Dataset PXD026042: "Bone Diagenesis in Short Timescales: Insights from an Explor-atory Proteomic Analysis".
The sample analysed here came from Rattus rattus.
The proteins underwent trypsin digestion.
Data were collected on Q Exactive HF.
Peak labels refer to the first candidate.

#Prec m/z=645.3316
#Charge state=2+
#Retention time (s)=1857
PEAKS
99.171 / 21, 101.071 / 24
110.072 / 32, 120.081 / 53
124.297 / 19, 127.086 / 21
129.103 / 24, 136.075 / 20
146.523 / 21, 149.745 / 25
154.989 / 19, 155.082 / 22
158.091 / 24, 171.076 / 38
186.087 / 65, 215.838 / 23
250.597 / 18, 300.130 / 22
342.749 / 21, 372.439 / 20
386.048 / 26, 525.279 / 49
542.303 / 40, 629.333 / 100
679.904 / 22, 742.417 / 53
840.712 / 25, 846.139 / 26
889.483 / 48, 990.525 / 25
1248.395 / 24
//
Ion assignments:
y4: 542.303
y5: 629.333
y6: 742.417
y7: 889.483
y8: 990.525
b2: 186.087
b3: 300.130
y4-NH3: 525.279
a2: 158.091
immonium Q: 101.071
immonium F: 120.081
Peptide: NANTFISPQQR[+14.0157] - fairly confident
Chemical formula: C55H88N18O18 | Mass error: -2.9 ppm | Cleavages seen: 6 of 10 | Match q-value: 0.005 | Measured neutral mass: 1288.649 Da | Residues the ladder does not order: N1-A2, P8-R11